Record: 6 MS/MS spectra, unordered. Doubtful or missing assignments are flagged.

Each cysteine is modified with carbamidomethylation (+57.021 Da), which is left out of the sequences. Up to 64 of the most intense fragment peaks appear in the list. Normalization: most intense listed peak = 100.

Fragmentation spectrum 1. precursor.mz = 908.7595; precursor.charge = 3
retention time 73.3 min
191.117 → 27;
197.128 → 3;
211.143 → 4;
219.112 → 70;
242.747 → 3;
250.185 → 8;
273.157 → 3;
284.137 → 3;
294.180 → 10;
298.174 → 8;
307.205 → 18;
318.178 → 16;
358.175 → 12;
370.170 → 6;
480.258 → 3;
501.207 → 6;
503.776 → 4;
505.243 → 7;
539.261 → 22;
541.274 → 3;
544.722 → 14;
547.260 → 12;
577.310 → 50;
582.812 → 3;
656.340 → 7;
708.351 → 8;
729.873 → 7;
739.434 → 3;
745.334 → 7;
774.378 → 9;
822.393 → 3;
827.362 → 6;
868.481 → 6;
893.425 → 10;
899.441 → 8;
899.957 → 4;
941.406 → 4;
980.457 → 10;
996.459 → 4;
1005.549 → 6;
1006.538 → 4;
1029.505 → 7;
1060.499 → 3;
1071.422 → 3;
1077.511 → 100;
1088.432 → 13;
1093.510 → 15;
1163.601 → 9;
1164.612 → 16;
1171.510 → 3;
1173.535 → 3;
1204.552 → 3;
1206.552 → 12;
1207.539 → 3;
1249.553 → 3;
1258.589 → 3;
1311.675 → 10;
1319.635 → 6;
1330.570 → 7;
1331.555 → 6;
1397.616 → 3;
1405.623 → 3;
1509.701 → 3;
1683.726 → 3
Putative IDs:
1. AFVPISGWNGDNM[Oxidation]LEPSANMPWFK, probability 0.99
Calculated mass: 2723.2512 Da
Backbone bonds with an ion: 14 of 23
Observed mass: 2723.257 Da
Peaks accounted for: y2 (294.180), y3 (480.258), y4 (577.310), y5 (708.351), y6 (822.393), y7 (893.425), y8 (980.457), y9 (1077.511), y9^2+ (539.261), y10 (1206.552), y11 (1319.635), b2 (219.112), b3 (318.178), b10 (1029.505), b12 (1258.589), b13 (1405.623), y9-17 (1060.499), a2 (191.117), VP internal (197.128), PI internal (211.143), PW internal (284.137), PIS internal (298.174), PSAN internal (370.170), PSANM internal (501.207), PISGW internal (541.274)

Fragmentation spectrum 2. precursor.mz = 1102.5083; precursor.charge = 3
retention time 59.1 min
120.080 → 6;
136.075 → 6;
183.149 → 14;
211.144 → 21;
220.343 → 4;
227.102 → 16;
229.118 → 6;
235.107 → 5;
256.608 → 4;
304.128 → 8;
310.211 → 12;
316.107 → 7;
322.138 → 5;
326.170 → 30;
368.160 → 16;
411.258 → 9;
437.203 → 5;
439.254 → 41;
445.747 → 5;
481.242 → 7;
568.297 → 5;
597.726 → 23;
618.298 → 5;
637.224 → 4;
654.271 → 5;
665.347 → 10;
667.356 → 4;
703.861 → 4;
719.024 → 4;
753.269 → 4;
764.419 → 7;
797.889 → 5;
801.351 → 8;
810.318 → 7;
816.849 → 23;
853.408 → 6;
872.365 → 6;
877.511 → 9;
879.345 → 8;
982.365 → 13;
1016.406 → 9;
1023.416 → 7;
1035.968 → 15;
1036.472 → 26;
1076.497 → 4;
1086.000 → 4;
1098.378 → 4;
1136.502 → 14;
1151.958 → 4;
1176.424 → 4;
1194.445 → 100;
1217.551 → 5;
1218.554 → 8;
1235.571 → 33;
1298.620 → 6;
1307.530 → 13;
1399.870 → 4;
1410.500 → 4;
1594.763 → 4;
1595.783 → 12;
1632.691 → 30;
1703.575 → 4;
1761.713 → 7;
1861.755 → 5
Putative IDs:
1. YASICQQN[Deamidated]GLVPIVEPEVIPDGDHDLEHC, probability 0.70
2. YASICQQ[Deamidated]NGLVPIVEPEVIPDGDHDLEHC, probability 0.10
3. YASICQ[Deamidated]QNGLVPIVEPEVIPDGDHDLEHC, probability 0.10
Observed mass: 3304.503 Da
Peaks accounted for, assuming the first: y2 (316.107), y6 (810.318), y8 (982.365), y10 (1194.445), y10^2+ (597.726), y11 (1307.530), y11^2+ (654.271), y14 (1632.691), y14^2+ (816.849), y18^2+ (1035.968), b2 (235.107), b3 (322.138), b9 (1023.416), b10 (1136.502), b11 (1235.571), y10-18 (1176.424), y15-18^2+ (872.365), y19-18^2+ (1076.497), b3-18 (304.128), b11-18 (1217.551), b11-17 (1218.554), PI-28 internal (183.149), PI internal (211.144), EP internal (227.102), VE internal (229.118), LVP internal (310.211), VEP internal (326.170), PIVE internal (439.254), PDGDHD internal (637.224), PIVEPE internal (665.347), imm(Y) (136.075), y18^2+ M+1 (1036.472)

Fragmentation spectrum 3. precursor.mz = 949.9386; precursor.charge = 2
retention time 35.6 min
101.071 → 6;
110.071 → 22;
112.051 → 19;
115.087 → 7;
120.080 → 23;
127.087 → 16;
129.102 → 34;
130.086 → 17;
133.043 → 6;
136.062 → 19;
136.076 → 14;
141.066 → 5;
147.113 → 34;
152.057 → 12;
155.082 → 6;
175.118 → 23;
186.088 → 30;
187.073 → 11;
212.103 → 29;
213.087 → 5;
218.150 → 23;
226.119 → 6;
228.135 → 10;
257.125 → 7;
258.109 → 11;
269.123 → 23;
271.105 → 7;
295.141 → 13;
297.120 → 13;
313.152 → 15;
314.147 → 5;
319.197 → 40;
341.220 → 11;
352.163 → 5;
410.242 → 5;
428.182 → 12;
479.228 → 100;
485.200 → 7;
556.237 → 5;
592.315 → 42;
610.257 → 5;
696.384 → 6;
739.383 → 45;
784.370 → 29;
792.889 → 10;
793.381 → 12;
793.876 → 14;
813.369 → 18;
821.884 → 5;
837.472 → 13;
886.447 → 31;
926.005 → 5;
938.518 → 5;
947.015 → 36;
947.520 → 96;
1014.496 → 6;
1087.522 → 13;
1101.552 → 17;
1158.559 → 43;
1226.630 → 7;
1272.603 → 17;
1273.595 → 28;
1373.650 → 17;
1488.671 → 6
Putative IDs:
1. ANAGPN[Deamidated]TNGSQFFICTAK, probability 0.95
Calculated mass: 1897.8629 Da
Backbone bonds with an ion: 16 of 17
Observed mass: 1897.863 Da
Peaks accounted for: y1 (147.113), y2 (218.150), y3 (319.197), y4 (479.228), y5 (592.315), y6 (739.383), y7 (886.447), y8 (1014.496), y9 (1101.552), y10 (1158.559), y11 (1272.603), y12 (1373.650), y13 (1488.671), y14^2+ (793.381), y15^2+ (821.884), b2 (186.088), b3 (257.125), b4 (314.147), y1-18 (129.102), y1-17 (130.086), y14-18^2+ (784.370), y15-17^2+ (813.369), b4-17 (297.120), GP-28 internal (127.087), GP internal (155.082), PN[Deamidated] internal (213.087), AGP internal (226.119), PN[Deamidated]TNG internal (485.200), imm(Q) (101.071), imm(F) (120.080), imm(C(cam)) (133.043), y14^2+ M+1 (793.876)

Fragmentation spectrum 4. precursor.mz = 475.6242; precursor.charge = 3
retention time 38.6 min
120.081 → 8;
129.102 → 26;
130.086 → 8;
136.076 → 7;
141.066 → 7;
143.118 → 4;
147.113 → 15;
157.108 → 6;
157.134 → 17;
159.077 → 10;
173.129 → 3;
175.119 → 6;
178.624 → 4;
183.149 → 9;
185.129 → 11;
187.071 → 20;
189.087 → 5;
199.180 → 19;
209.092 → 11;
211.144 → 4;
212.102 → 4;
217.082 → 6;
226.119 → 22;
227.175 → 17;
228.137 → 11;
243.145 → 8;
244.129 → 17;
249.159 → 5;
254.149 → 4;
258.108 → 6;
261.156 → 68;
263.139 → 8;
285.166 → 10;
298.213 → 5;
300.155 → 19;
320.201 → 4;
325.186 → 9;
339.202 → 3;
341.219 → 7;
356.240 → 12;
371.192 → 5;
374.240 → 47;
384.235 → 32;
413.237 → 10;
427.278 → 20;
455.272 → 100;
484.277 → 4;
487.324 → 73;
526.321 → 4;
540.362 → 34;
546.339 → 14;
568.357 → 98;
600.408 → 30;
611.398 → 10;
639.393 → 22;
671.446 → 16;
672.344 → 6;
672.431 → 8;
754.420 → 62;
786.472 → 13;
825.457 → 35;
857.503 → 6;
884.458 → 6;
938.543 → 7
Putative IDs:
1. RQVALADAILINK, probability 0.99
Calculated mass: 1423.8511 Da
Backbone bonds with an ion: 11 of 12
Observed mass: 1423.851 Da
Peaks accounted for: y1 (147.113), y2 (261.156), y3 (374.240), y4 (487.324), y5 (600.408), y6 (671.446), y7 (786.472), y8 (857.503), b2 (285.166), b3 (384.235), b4 (455.272), b4^2+ (228.137), b5 (568.357), b6 (639.393), b6^2+ (320.201), b7 (754.420), b8 (825.457), b9 (938.543), b10^2+ (526.321), y1-18 (129.102), y1-17 (130.086), y2-18 (243.145), y2-17 (244.129), a3 (356.240), a4 (427.278), a5 (540.362), a6 (611.398), AL-28 internal (157.134), AD-28 internal (159.077), AL internal (185.129), AD internal (187.071), IL-28 internal (199.180), IL internal (227.175), ADA internal (258.108), AIL internal (298.213), LAD internal (300.155), LIN internal (341.219), ALAD internal (371.192), DAIL internal (413.237)

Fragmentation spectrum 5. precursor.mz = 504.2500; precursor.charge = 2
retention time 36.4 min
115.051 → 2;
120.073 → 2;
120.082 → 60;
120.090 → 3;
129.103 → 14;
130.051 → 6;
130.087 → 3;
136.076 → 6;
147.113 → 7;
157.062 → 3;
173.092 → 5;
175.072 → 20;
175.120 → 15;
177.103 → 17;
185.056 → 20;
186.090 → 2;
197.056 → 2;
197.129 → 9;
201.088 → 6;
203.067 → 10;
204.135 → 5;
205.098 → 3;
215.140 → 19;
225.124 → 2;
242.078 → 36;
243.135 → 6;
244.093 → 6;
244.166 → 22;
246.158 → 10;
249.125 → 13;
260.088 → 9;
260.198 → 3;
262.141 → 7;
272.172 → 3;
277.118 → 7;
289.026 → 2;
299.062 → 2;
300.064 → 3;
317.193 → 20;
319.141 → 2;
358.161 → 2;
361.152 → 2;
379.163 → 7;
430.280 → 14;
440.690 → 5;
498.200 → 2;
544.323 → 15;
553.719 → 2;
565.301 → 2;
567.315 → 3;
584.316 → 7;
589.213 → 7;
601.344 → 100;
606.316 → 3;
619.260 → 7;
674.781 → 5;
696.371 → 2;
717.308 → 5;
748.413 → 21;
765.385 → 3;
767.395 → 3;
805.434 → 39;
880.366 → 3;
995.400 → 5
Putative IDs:
1. DSGFGNLAAR, probability 0.99
Calculated mass: 1006.4832 Da
Backbone bonds with an ion: 8 of 9
Observed mass: 1006.485 Da
Peaks accounted for: y1 (175.120), y2 (246.158), y3 (317.193), y4 (430.280), y5 (544.323), y6 (601.344), y7 (748.413), y8 (805.434), b2 (203.067), b3 (260.088), y6-17 (584.316), b2-18 (185.056), b3-18 (242.078), a2 (175.072), GF-28 internal (177.103), GF internal (205.098), FGN internal (319.141), imm(F) (120.082)

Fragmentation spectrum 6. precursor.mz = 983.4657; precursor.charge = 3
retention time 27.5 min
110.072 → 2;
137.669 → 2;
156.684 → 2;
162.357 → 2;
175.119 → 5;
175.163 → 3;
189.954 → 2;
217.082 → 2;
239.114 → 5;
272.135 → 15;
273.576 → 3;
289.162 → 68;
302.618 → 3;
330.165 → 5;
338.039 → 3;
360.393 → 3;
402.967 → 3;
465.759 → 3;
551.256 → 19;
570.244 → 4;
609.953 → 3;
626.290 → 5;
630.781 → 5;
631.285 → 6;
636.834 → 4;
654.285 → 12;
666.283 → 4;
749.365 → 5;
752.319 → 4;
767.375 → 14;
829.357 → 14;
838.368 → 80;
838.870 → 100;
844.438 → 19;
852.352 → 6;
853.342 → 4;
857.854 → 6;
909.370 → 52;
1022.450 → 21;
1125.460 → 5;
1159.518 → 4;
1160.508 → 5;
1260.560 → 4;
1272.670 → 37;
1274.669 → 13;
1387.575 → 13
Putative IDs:
1. [Acetyl]-LTIDDGIFEVKATAGDTHLGGEDFDNR, probability 0.90
Calculated mass: 2947.3836 Da
Backbone bonds with an ion: 11 of 26
Observed mass: 2947.375 Da
Peaks accounted for: y1 (175.119), y2 (289.162), y4 (551.256), y5 (666.283), y7 (852.352), y8 (909.370), y9 (1022.450), y10 (1159.518), y11 (1260.560), y11^2+ (630.781), y14^2+ (752.319), y16^2+ (838.368), y2-17 (272.135), y16-18^2+ (829.357), DT internal (217.082), TH internal (239.114), TID internal (330.165), imm(H) (110.072), y11^2+ M+1 (631.285), y16^2+ M+1 (838.870)

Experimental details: Species of origin: Homo sapiens. Peptides were fragmented with HCD.